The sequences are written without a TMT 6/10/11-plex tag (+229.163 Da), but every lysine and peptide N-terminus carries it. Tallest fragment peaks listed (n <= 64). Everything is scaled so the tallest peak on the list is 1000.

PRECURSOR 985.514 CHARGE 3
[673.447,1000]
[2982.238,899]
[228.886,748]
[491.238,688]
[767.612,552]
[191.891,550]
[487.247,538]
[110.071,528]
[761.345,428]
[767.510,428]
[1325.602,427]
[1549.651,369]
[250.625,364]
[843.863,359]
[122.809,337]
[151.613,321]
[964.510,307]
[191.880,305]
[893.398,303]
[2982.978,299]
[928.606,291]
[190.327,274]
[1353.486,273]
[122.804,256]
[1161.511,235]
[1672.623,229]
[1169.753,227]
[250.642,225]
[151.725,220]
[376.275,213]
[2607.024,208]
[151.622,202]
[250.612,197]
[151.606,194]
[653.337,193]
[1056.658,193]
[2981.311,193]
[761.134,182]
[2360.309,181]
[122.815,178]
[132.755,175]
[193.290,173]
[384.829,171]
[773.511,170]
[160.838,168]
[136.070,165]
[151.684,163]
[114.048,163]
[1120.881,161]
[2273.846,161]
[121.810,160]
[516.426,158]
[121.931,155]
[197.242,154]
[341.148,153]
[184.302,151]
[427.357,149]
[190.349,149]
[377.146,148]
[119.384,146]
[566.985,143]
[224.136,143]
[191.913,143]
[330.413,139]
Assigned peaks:
376.28  y(1)+ +K
673.45  y(4)+ +PSL
928.61  y(7)+ +GVV
1056.66  y(8)+ +Q
1169.75  y(9)+ +I
1549.65  b(12)+
843.86  b(13)++ +H
893.40  b(14)++ +V
110.07  immonium H
Potential peptides:
1) SM[+15.9949]PQADSDDDELHVIQGVVPSLK (90%)
Bond coverage: 7 of 22
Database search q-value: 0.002
Protein's organism: Lacticaseibacillus rhamnosus
Observed mass: 2953.520 Da
Order not shown by the fragments: S1-L12, G17-V19, P20-L22

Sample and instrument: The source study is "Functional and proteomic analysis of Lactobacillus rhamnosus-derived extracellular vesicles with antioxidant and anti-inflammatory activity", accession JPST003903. Source species: Lacticaseibacillus rhamnosus. Protease used: trypsin. MS/MS fragmentation: HCD.